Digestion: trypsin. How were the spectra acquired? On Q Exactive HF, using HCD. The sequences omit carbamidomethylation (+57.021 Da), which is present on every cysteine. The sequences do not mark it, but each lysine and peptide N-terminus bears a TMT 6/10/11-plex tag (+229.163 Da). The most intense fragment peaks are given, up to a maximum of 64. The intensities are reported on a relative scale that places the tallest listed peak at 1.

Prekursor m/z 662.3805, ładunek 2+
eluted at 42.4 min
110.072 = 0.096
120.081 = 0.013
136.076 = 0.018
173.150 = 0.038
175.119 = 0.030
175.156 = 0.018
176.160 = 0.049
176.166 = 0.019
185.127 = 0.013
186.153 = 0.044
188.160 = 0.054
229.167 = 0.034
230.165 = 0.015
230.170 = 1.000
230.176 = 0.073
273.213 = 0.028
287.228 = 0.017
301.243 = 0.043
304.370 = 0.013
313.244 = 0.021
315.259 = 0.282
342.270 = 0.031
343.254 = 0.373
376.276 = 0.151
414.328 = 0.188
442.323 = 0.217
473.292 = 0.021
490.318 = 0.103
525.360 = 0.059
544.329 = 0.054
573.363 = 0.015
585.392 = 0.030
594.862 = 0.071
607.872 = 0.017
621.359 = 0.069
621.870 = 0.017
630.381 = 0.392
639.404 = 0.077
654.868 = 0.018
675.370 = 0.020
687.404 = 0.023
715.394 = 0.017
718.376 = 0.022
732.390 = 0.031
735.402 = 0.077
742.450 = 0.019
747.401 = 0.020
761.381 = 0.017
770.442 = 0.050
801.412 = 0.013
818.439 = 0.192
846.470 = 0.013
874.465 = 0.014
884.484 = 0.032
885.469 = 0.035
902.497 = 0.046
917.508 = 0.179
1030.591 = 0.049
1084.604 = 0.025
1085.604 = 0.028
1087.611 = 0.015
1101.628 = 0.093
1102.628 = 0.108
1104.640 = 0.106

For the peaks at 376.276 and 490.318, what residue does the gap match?
A gap of 114.042 fits asparagine (N), residue mass 114.043.

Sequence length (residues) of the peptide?
Peptide length = 7 residues.

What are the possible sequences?
IVM[+15.9949]NMNK - 98%

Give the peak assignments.
230.170  whole tag
315.259  a1
343.254  b1
376.276  y1
414.328  a2
442.323  b2
473.292  y2-NH3
490.318  y2
525.360  b3-CH4SO
621.359  y3
630.381  prec-CH4SO++
639.404  b4-CH4SO
718.376  y4-NH3
735.402  y4
770.442  b5-CH4SO
818.439  y5-CH4SO
884.484  b6-CH4SO
917.508  y6-CH4SO

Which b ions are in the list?
b1 and b2.

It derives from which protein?
Very-long-chain 3-oxoacyl-CoA reductase (HSD17B12, Q53GQ0), residues 293 to 299.

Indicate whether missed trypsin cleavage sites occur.
It has none.